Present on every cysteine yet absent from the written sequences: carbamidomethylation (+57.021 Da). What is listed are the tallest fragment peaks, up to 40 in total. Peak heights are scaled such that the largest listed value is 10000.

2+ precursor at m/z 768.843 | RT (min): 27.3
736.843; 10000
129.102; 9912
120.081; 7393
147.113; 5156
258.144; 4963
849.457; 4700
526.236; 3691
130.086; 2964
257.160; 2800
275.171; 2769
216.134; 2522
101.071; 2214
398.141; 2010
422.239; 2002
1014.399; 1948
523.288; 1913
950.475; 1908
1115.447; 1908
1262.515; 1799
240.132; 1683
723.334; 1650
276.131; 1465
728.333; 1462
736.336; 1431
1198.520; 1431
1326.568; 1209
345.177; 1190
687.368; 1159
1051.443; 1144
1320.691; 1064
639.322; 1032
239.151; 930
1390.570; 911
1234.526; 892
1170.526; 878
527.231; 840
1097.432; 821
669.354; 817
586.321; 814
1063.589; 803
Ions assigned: 101.071 = Imm-Q, 120.081 = Imm-F, 129.102 = y1-H2O, 130.086 = y1-NH3, 147.113 = y1, 257.160 = y2-H2O, 258.144 = y2-NH3, 275.171 = y2, 422.239 = y3, 523.288 = y4, 736.843 = p-CH4SO++, 1014.399 = b7, 1051.443 = b8-CH4SO, 1097.432 = b8-H2O, 1115.447 = b8, 1198.520 = b9-CH4SO, 1234.526 = a9, 1262.515 = b9, 1326.568 = b10-CH4SO, 1390.570 = b10
First choice: M(ox)REW(diox)FSETFQK, 35%; or anything else, 65%
Neutral mass: 1535.671 Da

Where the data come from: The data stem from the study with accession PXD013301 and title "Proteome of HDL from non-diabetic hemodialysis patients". The sample material stems from Homo sapiens. Sample details: material: HDL from plasma; clinical group: hemodialysis, non-diabetic. The protease here was trypsin. Spectra from Q Exactive.